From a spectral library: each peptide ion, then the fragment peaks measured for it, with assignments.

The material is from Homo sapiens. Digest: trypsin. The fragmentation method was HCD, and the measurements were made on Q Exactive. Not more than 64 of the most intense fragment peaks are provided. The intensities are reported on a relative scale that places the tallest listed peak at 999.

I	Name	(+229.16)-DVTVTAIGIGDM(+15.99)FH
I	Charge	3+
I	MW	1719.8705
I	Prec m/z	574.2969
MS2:
[101.071]=135
[102.055]=90
[110.072]=493 H immonium
[120.081]=320 F immonium
[136.076]=190
[143.118]=250 int. IG-28
[145.097]=56
[156.077]=999 y1
[157.133]=101
[159.092]=214
[171.113]=104 int. IG
[175.119]=157
[183.113]=151 int. VT-18
[201.123]=55 int. VT
[215.139]=64
[230.170]=716 tag ion
[256.093]=61
[273.160]=68
[285.134]=93 y2-18
[301.243]=52
[302.113]=97
[303.145]=277 y2
[320.091]=125 int. GDM(+15.99)
[329.238]=146
[343.254]=97
[345.197]=259 b1
[364.213]=402
[373.218]=62
[376.276]=387
[386.182]=107 y3-64
[398.740]=238
[416.270]=80 a2
[425.216]=59
[428.307]=84
[430.286]=75
[433.297]=63
[444.265]=308 b2
[450.180]=67 y3
[491.300]=78
[499.770]=81
[501.286]=69
[527.302]=209 b3-18
[541.642]=95
[545.313]=970 b3
[556.365]=77
[558.230]=195 y5-64
[616.386]=75 a4
[621.299]=59
[622.228]=173 y5
[625.388]=77
[626.370]=71 b4-18
[644.381]=367 b4
[671.315]=59 y6-64
[674.355]=431
[701.398]=107
[727.418]=494 b5-18
[728.336]=135 y7-64
[745.428]=350 b5
[787.439]=96
[792.333]=93 y7
[798.454]=169 b6-18
[816.466]=254 b6
[915.496]=62
[986.571]=56 b8
Assignment confidence: very high, 99%

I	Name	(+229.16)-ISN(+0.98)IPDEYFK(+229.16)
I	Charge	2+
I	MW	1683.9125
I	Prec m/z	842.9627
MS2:
[101.071]=23
[110.072]=37
[120.081]=44 F immonium
[133.043]=42
[136.076]=219 Y immonium
[158.136]=17
[159.092]=134
[173.150]=52
[175.156]=32
[176.160]=54
[186.153]=39
[188.159]=62
[213.087]=49 int. PD
[229.165]=27
[230.170]=999 tag ion
[248.181]=23
[273.212]=28
[284.686]=16
[285.087]=17
[292.129]=29
[298.119]=21
[301.207]=81
[315.259]=191 a1
[342.129]=64 int. PDE
[343.254]=191 b1
[354.716]=35
[363.229]=18
[376.275]=337 y1
[389.227]=40
[400.114]=25
[402.219]=26
[402.291]=22 a2
[417.139]=25
[420.733]=17
[430.286]=96 b2
[447.313]=17
[448.297]=31
[469.334]=20
[472.327]=30
[473.328]=501
[497.328]=76
[505.192]=28 int. PDEY
[523.344]=143 y2
[527.301]=34 b3-18
[544.310]=42
[545.313]=995 b3
[568.365]=54
[572.397]=28
[625.386]=37
[630.402]=38 a4
[658.397]=139 b4
[686.406]=90 y3
[708.423]=20
[726.435]=46
[795.455]=34
[815.449]=116 y4
[870.475]=65 b6
[886.463]=53
[930.477]=25 y5
[999.519]=36 b7
[1027.529]=209 y6
[1140.612]=65 y7
[1342.674]=28 y9
[1527.799]=34
Assignment confidence: very high, 99%

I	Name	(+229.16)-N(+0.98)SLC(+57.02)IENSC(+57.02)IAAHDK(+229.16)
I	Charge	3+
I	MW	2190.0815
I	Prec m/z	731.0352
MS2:
[102.055]=139 E immonium
[110.072]=593 H immonium
[116.017]=70
[133.043]=501 C(cam) immonium
[143.082]=72 int. AA
[155.082]=64
[171.076]=112
[173.150]=78
[176.160]=56
[181.108]=67 int. AH-28
[183.149]=71
[186.153]=58
[188.160]=68
[202.082]=110 int. NS
[209.103]=100 int. AH
[226.082]=94
[230.170]=999 tag ion
[243.134]=71 int. IE
[246.127]=146 int. LC(+57.02)-28
[248.070]=69 int. SC(+57.02)
[248.181]=183
[253.093]=150 int. HD
[270.108]=106
[273.212]=157
[274.122]=95 int. LC(+57.02)
[313.114]=102
[314.684]=467 y3^2
[331.218]=62
[345.197]=766 b1
[350.203]=87 y4^2
[353.176]=83
[359.213]=118
[364.213]=57
[376.276]=993 y1
[385.721]=72 y5^2
[409.717]=72
[416.234]=103
[432.229]=121 b2
[433.297]=74
[474.241]=68 int. SLC(+57.02)I
[491.303]=631 y2
[517.319]=60 a3
[545.313]=271 b3
[574.777]=117
[614.335]=179
[628.362]=456 y3
[630.328]=146
[669.377]=193
[677.349]=84 a4
[687.350]=93
[696.894]=92
[699.398]=297 y4
[705.344]=605 b4
[740.451]=57
[770.435]=322 y5
[780.421]=81
[790.432]=96 a5
[800.432]=75
[818.427]=305 b5
[883.519]=66 y6
[947.471]=256 b6
[1012.574]=70
[1305.696]=62
[1306.699]=86
Assignment confidence: very high, 99%

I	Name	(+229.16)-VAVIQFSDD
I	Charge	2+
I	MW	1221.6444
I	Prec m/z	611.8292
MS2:
[101.071]=201 Q immonium
[103.055]=26
[110.072]=19
[115.050]=32
[116.034]=13 y1-18
[120.081]=934 F immonium
[134.045]=107 y1
[136.076]=16
[156.077]=16
[157.061]=125
[159.092]=12
[162.091]=26
[167.055]=17
[171.040]=12
[175.071]=114 int. SD-28
[185.056]=29 int. SD-18
[189.050]=36
[203.066]=249 int. SD
[207.113]=79 int. FS-28
[213.050]=29
[213.098]=17
[214.034]=38
[217.097]=23 int. FS-18
[230.129]=29
[230.170]=155 tag ion
[231.061]=60 y2-18
[231.113]=78
[235.107]=57 int. FS
[239.095]=27
[242.150]=46 int. IQ
[248.139]=24 int. QF-28
[249.071]=151 y2
[258.124]=13
[259.107]=36
[276.134]=13 int. QF
[285.009]=37
[286.009]=20
[299.061]=21
[300.080]=12
[301.243]=94 a1
[306.717]=19
[318.093]=27 y3-18
[329.238]=193 b1
[332.124]=28 int. FSD-18
[336.103]=30 y3
[345.155]=16
[346.139]=20
[350.134]=12 int. FSD
[355.070]=38
[357.066]=22
[372.280]=35 a2
[376.275]=24
[399.271]=22
[400.275]=511 b2
[460.182]=13
[471.313]=11
[471.348]=108 a3
[498.338]=42
[499.344]=999 b3
[584.434]=36
[629.454]=75
[698.439]=19
[712.491]=45 a5
[740.486]=267 b5
Assignment confidence: very high, 99%

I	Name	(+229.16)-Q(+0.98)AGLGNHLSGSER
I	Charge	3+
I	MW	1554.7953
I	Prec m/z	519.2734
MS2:
[102.055]=22 E immonium
[110.072]=707 H immonium
[112.087]=34 R-17 immonium
[115.087]=20
[116.071]=33
[149.045]=142
[158.092]=60 y1-17
[167.055]=384
[168.054]=17
[172.071]=13
[175.119]=171 y1
[190.061]=22
[207.088]=17
[214.082]=12 int. SGS-18
[218.056]=26
[221.084]=15
[223.063]=37
[223.155]=33
[225.043]=64
[230.170]=113 tag ion
[232.092]=13 int. SGS
[235.083]=17
[239.095]=79
[248.180]=18
[251.150]=24
[264.109]=30
[269.124]=28
[281.051]=60
[283.030]=42
[287.134]=15 y2-17
[299.061]=999
[301.243]=14
[331.218]=32 a1
[342.997]=15
[343.125]=17
[344.976]=278
[359.028]=92
[359.213]=65 b1
[374.167]=15 y3-17
[376.275]=16
[402.254]=12 a2
[415.037]=37
[430.250]=46 b2
[432.231]=87
[441.247]=13
[443.236]=14
[446.230]=16 b7-17^2
[448.215]=39 y4
[486.297]=24
[487.271]=131 b3
[490.261]=32
[517.236]=13 y5-18
[535.247]=228 y5
[572.361]=29 a4
[600.354]=59 b4
[630.322]=12 y6-18
[648.331]=110 y6
[657.376]=91 b5
[674.402]=14
[726.398]=26
[743.424]=48 a6
[771.419]=150 b6
[785.389]=16 y7
[957.531]=13
Assignment confidence: very high, 99%